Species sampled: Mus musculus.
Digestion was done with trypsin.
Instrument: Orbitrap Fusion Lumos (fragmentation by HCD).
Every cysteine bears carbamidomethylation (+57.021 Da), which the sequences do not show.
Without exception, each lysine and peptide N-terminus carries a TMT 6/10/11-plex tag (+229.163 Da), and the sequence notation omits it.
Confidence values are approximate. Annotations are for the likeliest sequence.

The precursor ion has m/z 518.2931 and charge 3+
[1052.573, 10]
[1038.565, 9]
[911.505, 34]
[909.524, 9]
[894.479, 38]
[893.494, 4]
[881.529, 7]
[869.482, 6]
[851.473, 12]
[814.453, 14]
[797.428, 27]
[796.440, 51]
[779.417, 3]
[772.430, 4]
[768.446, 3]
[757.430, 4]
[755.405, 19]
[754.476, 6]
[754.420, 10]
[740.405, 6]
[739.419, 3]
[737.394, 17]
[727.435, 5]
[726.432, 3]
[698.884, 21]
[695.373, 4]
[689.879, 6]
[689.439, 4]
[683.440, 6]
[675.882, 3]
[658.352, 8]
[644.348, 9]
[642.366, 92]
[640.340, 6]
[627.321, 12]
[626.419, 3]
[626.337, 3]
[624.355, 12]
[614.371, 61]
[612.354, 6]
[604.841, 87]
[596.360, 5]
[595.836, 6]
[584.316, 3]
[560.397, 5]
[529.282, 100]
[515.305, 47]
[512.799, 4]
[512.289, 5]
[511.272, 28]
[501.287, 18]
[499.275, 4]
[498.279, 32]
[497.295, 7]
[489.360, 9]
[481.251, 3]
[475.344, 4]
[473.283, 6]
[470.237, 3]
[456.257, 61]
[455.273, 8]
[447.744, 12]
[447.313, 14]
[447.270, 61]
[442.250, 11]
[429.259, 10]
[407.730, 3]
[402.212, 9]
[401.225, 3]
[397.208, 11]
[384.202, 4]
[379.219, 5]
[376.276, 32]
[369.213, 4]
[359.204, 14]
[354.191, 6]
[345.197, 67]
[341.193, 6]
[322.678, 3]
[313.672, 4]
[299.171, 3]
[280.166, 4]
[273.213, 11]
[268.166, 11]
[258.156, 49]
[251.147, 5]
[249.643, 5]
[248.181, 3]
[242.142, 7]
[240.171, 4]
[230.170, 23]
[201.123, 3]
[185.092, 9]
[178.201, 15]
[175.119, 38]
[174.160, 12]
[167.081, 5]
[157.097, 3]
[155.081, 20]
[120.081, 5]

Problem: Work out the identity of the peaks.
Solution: int(PG) at 155.081; int(PS-CO) at 157.097; int(PS-H2O) at 167.081; y(1)+ at 175.119; int(PS) at 185.092; int(SL) at 201.123; tag ion at 230.170; y(4)-NH3++ at 249.643; y(4)++ at 258.156; int(LPG) at 268.166; y(5)-H2O++ at 313.672; y(5)++ at 322.678; int(PSR) at 341.193; b(1)+ at 345.197; y(6)++ at 379.219; int(PGLE) at 397.208; y(3)-NH3+ at 401.225; y(7)++ at 407.730; b(2)+ at 442.250; y(8)-NH3++ at 447.744; y(8)++ at 456.257; int(EPSR) at 470.237; y(4)-H2O+ at 497.295; y(4)-NH3+ at 498.279; a(3)+ at 501.287; b(3)-H2O+ at 511.272; prec-H2O+++ at 512.289; y(9)++ at 512.799; y(4)+ at 515.305; b(3)+ at 529.282; y(11)-H2O++ at 595.836; y(11)++ at 604.841; a(4)+ at 614.371; b(4)-H2O+ at 624.355; y(5)-H2O+ at 626.337; y(5)-NH3+ at 627.321; b(4)+ at 642.366; y(5)+ at 644.348; b(11)++ at 689.879; b(5)+ at 739.419; y(6)-NH3+ at 740.405; y(6)+ at 757.430; a(6)+ at 768.446; b(6)+ at 796.440; y(7)-NH3+ at 797.428; y(7)+ at 814.453; a(7)+ at 881.529; y(8)-H2O+ at 893.494; y(8)-NH3+ at 894.479; b(7)+ at 909.524; y(8)+ at 911.505; b(8)+ at 1038.565

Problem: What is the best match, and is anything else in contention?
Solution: DPSLPGLEPSRR, firm

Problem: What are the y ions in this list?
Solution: y1, y4, y5, y6, y7, y8, y9 and y11.

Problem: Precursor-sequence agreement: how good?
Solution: m/z calculated: 518.2930. Resulting error: +0.2 ppm.

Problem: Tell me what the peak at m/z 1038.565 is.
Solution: You are looking at b(8)+ at m/z 1038.565, which corresponds to the first 8 residues (DPSLPGLE), charge 1+.